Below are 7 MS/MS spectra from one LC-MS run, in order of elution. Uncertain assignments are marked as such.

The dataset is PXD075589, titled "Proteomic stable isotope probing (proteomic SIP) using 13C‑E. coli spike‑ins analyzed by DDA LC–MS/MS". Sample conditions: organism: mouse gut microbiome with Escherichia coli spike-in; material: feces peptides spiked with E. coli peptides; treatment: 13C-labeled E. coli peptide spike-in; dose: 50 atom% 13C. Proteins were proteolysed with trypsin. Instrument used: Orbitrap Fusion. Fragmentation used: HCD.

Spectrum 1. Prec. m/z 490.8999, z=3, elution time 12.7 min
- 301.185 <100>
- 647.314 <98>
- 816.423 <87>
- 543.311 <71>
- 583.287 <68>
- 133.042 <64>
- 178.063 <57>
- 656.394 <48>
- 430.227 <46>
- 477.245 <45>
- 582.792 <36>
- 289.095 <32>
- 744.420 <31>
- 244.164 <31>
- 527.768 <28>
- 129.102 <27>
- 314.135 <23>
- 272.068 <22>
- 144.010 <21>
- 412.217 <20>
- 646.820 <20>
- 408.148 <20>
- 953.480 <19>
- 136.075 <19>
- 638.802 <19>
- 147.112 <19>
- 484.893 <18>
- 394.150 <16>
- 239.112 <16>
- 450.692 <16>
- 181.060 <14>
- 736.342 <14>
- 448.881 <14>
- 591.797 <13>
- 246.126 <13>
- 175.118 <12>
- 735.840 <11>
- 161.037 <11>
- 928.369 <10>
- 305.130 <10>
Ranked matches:
- C(cam)QQTHC(cam)IIEGPK (confident)
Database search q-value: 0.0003 | Neutral mass: 1469.678 Da
Fragment ions:
- 301.185 <100> "y3+"
- 647.314 <98> "y11-NH3++"
- 816.423 <87> "y7+"
- 543.311 <71> "y5+"
- 583.287 <68> "y10-NH3++"
- 133.042 <64> "a1+"
- 178.063 <57> "?"
- 656.394 <48> "y6+"
- 430.227 <46> "y4+"
- 477.245 <45> "y8++"
- 582.792 <36> "y10-H2O++"
- 289.095 <32> "b2+"
- 744.420 <31> "?"
- 244.164 <31> "y2+"
- 527.768 <28> "y9++"
- 129.102 <27> "y1-H2O+"
- 314.135 <23> "?"
- 272.068 <22> "b2-NH3+"
- 144.010 <21> "?"
- 412.217 <20> "y4-H2O+"
- 646.820 <20> "y11-H2O++"
- 408.148 <20> "b6++"
- 953.480 <19> "y8+"
- 136.075 <19> "?"
- 638.802 <19> "?"
- 147.112 <19> "y1+"
- 484.893 <18> "parent-H2O+++"
- 394.150 <16> "?"
- 239.112 <16> "int TH"
- 450.692 <16> "?"
- 181.060 <14> "?"
- 736.342 <14> "parent++ iso1"
- 448.881 <14> "?"
- 591.797 <13> "y10++"
- 246.126 <13> "?"
- 175.118 <12> "?"
- 735.840 <11> "parent++"
- 161.037 <11> "?"
- 928.369 <10> "b7+"
- 305.130 <10> "?"

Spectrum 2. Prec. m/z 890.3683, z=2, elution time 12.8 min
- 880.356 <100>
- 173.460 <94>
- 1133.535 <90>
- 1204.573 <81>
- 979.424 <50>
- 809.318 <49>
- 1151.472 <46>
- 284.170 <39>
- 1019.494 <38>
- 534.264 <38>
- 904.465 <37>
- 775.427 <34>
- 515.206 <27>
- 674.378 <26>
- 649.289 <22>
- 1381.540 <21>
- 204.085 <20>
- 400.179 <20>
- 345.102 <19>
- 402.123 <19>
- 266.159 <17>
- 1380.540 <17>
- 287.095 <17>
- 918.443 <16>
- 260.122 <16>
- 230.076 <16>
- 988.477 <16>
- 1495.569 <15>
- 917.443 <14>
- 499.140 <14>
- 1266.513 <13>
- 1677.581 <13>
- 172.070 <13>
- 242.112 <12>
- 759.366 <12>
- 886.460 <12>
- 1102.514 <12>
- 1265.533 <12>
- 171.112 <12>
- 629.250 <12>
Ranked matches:
- IGNDDNGDVAC(cam)DSYHK (confident)
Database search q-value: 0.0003 | Neutral mass: 1778.722 Da
Fragment ions:
- 880.356 <100> "y7+"
- 173.460 <94> "?"
- 1133.535 <90> "?"
- 1204.573 <81> "?"
- 979.424 <50> "y8+"
- 809.318 <49> "y6+"
- 1151.472 <46> "y10+"
- 284.170 <39> "y2+"
- 1019.494 <38> "?"
- 534.264 <38> "y4+"
- 904.465 <37> "?"
- 775.427 <34> "?"
- 515.206 <27> "b5+"
- 674.378 <26> "?"
- 649.289 <22> "y5+"
- 1381.540 <21> "y12+ iso1"
- 204.085 <20> "?"
- 400.179 <20> "b4+"
- 345.102 <19> "int NDD"
- 402.123 <19> "int GNDD"
- 266.159 <17> "y2-H2O+"
- 1380.540 <17> "y12+"
- 287.095 <17> "int GND"
- 918.443 <16> "?"
- 260.122 <16> "?"
- 230.076 <16> "?"
- 988.477 <16> "?"
- 1495.569 <15> "y13+"
- 917.443 <14> "?"
- 499.140 <14> "?"
- 1266.513 <13> "?"
- 1677.581 <13> "?"
- 172.070 <13> "?"
- 242.112 <12> "?"
- 759.366 <12> "?"
- 886.460 <12> "?"
- 1102.514 <12> "?"
- 1265.533 <12> "?"
- 171.112 <12> "b2+"
- 629.250 <12> "b6+"

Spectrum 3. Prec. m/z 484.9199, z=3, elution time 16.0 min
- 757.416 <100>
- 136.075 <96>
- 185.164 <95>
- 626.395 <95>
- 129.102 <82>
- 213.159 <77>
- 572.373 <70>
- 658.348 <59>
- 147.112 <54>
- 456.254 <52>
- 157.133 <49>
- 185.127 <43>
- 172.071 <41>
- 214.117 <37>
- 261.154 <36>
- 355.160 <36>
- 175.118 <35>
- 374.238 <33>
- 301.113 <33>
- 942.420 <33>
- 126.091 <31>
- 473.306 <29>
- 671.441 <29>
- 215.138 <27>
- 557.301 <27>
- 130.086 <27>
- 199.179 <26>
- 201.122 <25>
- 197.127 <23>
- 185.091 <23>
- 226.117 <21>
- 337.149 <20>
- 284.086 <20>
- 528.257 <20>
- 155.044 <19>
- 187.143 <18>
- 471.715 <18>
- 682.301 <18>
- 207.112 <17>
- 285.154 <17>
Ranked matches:
- GGVAIITADHGNAEK (probable)
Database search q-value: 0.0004 | Neutral mass: 1451.738 Da
Fragment ions:
- 757.416 <100> "?"
- 136.075 <96> "?"
- 185.164 <95> "?"
- 626.395 <95> "?"
- 129.102 <82> "y1-H2O+"
- 213.159 <77> "?"
- 572.373 <70> "?"
- 658.348 <59> "?"
- 147.112 <54> "y1+"
- 456.254 <52> "?"
- 157.133 <49> "?"
- 185.127 <43> "?"
- 172.071 <41> "?"
- 214.117 <37> "b3+"
- 261.154 <36> "?"
- 355.160 <36> "?"
- 175.118 <35> "?"
- 374.238 <33> "?"
- 301.113 <33> "?"
- 942.420 <33> "y9+"
- 126.091 <31> "?"
- 473.306 <29> "?"
- 671.441 <29> "?"
- 215.138 <27> "?"
- 557.301 <27> "?"
- 130.086 <27> "y1-NH3+"
- 199.179 <26> "?"
- 201.122 <25> "?"
- 197.127 <23> "?"
- 185.091 <23> "?"
- 226.117 <21> "?"
- 337.149 <20> "?"
- 284.086 <20> "?"
- 528.257 <20> "y10++"
- 155.044 <19> "?"
- 187.143 <18> "?"
- 471.715 <18> "y9++"
- 682.301 <18> "?"
- 207.112 <17> "?"
- 285.154 <17> "b4+"

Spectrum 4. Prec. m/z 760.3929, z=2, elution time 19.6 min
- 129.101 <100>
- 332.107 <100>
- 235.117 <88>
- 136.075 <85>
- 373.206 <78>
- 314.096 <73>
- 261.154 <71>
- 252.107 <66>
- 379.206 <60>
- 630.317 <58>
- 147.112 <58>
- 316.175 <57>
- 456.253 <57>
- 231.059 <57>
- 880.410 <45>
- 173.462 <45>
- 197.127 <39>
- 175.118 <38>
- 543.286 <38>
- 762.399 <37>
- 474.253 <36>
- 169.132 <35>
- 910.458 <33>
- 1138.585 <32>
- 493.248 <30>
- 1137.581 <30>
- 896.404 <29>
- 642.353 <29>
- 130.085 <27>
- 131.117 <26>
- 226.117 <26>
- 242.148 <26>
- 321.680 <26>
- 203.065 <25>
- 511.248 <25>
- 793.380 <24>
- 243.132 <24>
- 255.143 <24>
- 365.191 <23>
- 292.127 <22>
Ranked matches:
- HPVIAEGNIDTPEK (probable)
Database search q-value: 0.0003 | Neutral mass: 1518.771 Da
Fragment ions:
- 129.101 <100> "y1-H2O+"
- 332.107 <100> "?"
- 235.117 <88> "b2+"
- 136.075 <85> "?"
- 373.206 <78> "y3+"
- 314.096 <73> "?"
- 261.154 <71> "?"
- 252.107 <66> "?"
- 379.206 <60> "?"
- 630.317 <58> "?"
- 147.112 <58> "y1+"
- 316.175 <57> "b3-H2O+"
- 456.253 <57> "y4-H2O+"
- 231.059 <57> "?"
- 880.410 <45> "?"
- 173.462 <45> "?"
- 197.127 <39> "?"
- 175.118 <38> "?"
- 543.286 <38> "?"
- 762.399 <37> "?"
- 474.253 <36> "y4+"
- 169.132 <35> "?"
- 910.458 <33> "?"
- 1138.585 <32> "?"
- 493.248 <30> "?"
- 1137.581 <30> "?"
- 896.404 <29> "?"
- 642.353 <29> "?"
- 130.085 <27> "y1-NH3+"
- 131.117 <26> "?"
- 226.117 <26> "?"
- 242.148 <26> "?"
- 321.680 <26> "?"
- 203.065 <25> "?"
- 511.248 <25> "?"
- 793.380 <24> "?"
- 243.132 <24> "?"
- 255.143 <24> "?"
- 365.191 <23> "?"
- 292.127 <22> "?"

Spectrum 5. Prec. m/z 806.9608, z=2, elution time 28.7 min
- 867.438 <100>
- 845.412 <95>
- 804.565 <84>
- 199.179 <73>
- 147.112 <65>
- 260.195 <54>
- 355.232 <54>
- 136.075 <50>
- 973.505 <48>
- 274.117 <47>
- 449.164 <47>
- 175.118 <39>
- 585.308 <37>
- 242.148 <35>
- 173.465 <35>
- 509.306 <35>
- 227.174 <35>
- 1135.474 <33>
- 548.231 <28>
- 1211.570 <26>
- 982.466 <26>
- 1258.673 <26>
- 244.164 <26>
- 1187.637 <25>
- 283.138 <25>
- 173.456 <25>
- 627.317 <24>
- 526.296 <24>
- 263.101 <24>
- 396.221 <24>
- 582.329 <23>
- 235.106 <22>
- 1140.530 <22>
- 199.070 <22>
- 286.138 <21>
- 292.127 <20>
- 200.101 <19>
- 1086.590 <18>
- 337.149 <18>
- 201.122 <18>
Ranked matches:
- LIQATIKPC(cam)EQALK (confident)
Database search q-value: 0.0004 | Neutral mass: 1611.907 Da
Fragment ions:
- 867.438 <100> "?"
- 845.412 <95> "y7+"
- 804.565 <84> "?"
- 199.179 <73> "a2+"
- 147.112 <65> "y1+"
- 260.195 <54> "y2+"
- 355.232 <54> "b3+"
- 136.075 <50> "?"
- 973.505 <48> "y8+"
- 274.117 <47> "?"
- 449.164 <47> "?"
- 175.118 <39> "?"
- 585.308 <37> "?"
- 242.148 <35> "?"
- 173.465 <35> "?"
- 509.306 <35> "b5-H2O+"
- 227.174 <35> "b2+"
- 1135.474 <33> "?"
- 548.231 <28> "?"
- 1211.570 <26> "?"
- 982.466 <26> "?"
- 1258.673 <26> "y11+"
- 244.164 <26> "?"
- 1187.637 <25> "y10+"
- 283.138 <25> "?"
- 173.456 <25> "?"
- 627.317 <24> "?"
- 526.296 <24> "?"
- 263.101 <24> "?"
- 396.221 <24> "?"
- 582.329 <23> "?"
- 235.106 <22> "?"
- 1140.530 <22> "?"
- 199.070 <22> "?"
- 286.138 <21> "?"
- 292.127 <20> "?"
- 200.101 <19> "?"
- 1086.590 <18> "y9+"
- 337.149 <18> "?"
- 201.122 <18> "?"

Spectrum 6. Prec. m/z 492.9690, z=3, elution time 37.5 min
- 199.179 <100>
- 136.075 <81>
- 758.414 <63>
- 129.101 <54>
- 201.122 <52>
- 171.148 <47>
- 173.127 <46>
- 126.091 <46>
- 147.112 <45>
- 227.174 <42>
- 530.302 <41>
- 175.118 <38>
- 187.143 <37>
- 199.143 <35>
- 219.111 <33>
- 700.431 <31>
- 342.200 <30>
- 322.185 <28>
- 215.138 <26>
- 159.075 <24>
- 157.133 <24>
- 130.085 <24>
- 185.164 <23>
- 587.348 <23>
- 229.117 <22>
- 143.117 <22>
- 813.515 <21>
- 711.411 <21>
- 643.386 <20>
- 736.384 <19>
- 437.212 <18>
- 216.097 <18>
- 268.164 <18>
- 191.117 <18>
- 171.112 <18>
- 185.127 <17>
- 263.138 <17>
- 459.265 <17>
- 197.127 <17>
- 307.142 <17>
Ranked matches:
- VVIIGAGGVGTVVAHK (possible)
Neutral mass: 1475.885 Da
Fragment ions:
- 199.179 <100> "?"
- 136.075 <81> "?"
- 758.414 <63> "?"
- 129.101 <54> "y1-H2O+"
- 201.122 <52> "?"
- 171.148 <47> "a2+"
- 173.127 <46> "?"
- 126.091 <46> "?"
- 147.112 <45> "y1+"
- 227.174 <42> "?"
- 530.302 <41> "?"
- 175.118 <38> "?"
- 187.143 <37> "?"
- 199.143 <35> "b2+"
- 219.111 <33> "?"
- 700.431 <31> "?"
- 342.200 <30> "?"
- 322.185 <28> "?"
- 215.138 <26> "?"
- 159.075 <24> "?"
- 157.133 <24> "?"
- 130.085 <24> "y1-NH3+"
- 185.164 <23> "?"
- 587.348 <23> "?"
- 229.117 <22> "?"
- 143.117 <22> "?"
- 813.515 <21> "?"
- 711.411 <21> "y7+"
- 643.386 <20> "?"
- 736.384 <19> "?"
- 437.212 <18> "?"
- 216.097 <18> "?"
- 268.164 <18> "?"
- 191.117 <18> "?"
- 171.112 <18> "?"
- 185.127 <17> "?"
- 263.138 <17> "?"
- 459.265 <17> "?"
- 197.127 <17> "?"
- 307.142 <17> "?"

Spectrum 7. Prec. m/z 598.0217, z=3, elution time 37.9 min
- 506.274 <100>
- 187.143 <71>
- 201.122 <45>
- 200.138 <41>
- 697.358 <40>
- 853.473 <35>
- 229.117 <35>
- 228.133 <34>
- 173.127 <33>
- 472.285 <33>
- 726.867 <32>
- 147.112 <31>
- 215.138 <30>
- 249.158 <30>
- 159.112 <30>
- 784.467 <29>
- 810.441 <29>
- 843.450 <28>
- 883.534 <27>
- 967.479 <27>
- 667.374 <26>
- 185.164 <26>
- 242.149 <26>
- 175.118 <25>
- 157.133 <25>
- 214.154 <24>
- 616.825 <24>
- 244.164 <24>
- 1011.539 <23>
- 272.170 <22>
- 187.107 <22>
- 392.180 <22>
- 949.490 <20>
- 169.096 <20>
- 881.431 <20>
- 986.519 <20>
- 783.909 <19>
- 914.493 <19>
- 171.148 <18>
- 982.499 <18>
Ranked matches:
- AINKPFIVVLNTTHPK (probable)
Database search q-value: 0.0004 | Neutral mass: 1791.043 Da
Fragment ions:
- 506.274 <100> "?"
- 187.143 <71> "?"
- 201.122 <45> "?"
- 200.138 <41> "?"
- 697.358 <40> "y6+"
- 853.473 <35> "?"
- 229.117 <35> "?"
- 228.133 <34> "?"
- 173.127 <33> "?"
- 472.285 <33> "?"
- 726.867 <32> "?"
- 147.112 <31> "y1+"
- 215.138 <30> "?"
- 249.158 <30> "?"
- 159.112 <30> "?"
- 784.467 <29> "b7+"
- 810.441 <29> "y7+"
- 843.450 <28> "?"
- 883.534 <27> "b8+"
- 967.479 <27> "?"
- 667.374 <26> "?"
- 185.164 <26> "?"
- 242.149 <26> "?"
- 175.118 <25> "?"
- 157.133 <25> "a2+"
- 214.154 <24> "?"
- 616.825 <24> "?"
- 244.164 <24> "y2+"
- 1011.539 <23> "?"
- 272.170 <22> "?"
- 187.107 <22> "?"
- 392.180 <22> "?"
- 949.490 <20> "?"
- 169.096 <20> "?"
- 881.431 <20> "?"
- 986.519 <20> "?"
- 783.909 <19> "?"
- 914.493 <19> "?"
- 171.148 <18> "?"
- 982.499 <18> "?"